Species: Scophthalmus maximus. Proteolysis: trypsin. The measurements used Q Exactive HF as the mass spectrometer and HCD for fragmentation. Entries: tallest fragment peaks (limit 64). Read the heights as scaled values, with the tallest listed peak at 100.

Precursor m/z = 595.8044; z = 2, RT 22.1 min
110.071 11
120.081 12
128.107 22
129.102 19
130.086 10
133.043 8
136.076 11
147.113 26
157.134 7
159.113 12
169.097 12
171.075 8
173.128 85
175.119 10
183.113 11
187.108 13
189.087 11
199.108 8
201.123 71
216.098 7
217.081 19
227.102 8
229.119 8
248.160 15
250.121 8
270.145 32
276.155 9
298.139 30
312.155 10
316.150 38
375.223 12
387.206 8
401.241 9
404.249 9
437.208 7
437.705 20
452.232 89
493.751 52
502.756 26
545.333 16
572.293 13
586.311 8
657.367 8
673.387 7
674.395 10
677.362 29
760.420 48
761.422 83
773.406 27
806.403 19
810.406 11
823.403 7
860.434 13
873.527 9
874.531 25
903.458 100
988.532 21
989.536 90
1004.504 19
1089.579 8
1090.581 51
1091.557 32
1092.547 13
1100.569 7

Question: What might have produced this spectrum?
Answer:
1. VSTPESWGVTK - firm, 99%

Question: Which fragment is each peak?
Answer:
y1: 147.113
y2: 248.160
y4: 404.249
y6: 677.362
y7: 806.403
y8: 903.458
y8^2: 452.232
y9: 1004.504
y9^2: 502.756
b2: 187.108
y1-H2O: 129.102
y1-NH3: 130.086
y9-H2O^2: 493.751
b2-H2O: 169.097
b3-H2O: 270.145
a2: 159.113

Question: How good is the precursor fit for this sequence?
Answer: theoretical_mz=595.8062; error=-3.1 ppm.

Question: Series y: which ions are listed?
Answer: y1, y2, y4, y6, y7, y8 and y9.

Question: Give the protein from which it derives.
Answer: Hcy-binding domain-containing protein (F2P81_014125, A0A6A4SN23), residues 401 to 411 (not unique: other genes encoding it, 1).

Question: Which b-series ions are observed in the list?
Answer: b2.